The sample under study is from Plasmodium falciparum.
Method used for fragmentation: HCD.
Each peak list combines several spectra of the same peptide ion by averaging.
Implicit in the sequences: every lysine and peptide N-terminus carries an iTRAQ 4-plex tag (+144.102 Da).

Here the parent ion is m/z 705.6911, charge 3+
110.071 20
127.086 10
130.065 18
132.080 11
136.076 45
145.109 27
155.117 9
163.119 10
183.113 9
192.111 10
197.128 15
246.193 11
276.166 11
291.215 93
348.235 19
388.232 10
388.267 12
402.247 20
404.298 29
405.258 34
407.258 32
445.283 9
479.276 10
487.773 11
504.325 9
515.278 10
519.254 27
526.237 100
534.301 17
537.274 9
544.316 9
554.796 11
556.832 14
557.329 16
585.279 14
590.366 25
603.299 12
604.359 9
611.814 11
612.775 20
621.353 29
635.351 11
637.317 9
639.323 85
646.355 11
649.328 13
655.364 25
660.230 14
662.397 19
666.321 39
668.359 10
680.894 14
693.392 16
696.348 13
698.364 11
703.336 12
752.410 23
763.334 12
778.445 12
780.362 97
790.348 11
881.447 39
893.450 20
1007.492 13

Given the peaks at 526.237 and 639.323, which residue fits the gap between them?
The spacing comes out at 113.086. That corresponds to leucine or isoleucine (L/I), residue mass 113.084.

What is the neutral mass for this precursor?
2114.051 Da; that is (m/z − 1.00728) times 3.

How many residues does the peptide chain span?
It contains 16 residues.

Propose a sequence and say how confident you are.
{"EHDILELNNINFNETR": "almost certain, 99%"}

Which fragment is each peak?
110.071 H immonium, 145.109 tag ion, 276.166 y2, 519.254 y4, 526.237 b3, 554.796 b8++, 603.299 b9-NH3++, 611.814 b9++, 639.323 b4, 666.321 y5, 668.359 b10++, 752.410 b5, 763.334 y6-NH3, 780.362 y6, 881.447 b6, 893.450 y7, 1007.492 y8

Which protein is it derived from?
ATP-dependent DNA helicase DDX31 (DDX31, Q8IBN8), residues 144 to 159.

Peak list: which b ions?
b3, b4, b5, b6, b8, b9 and b10.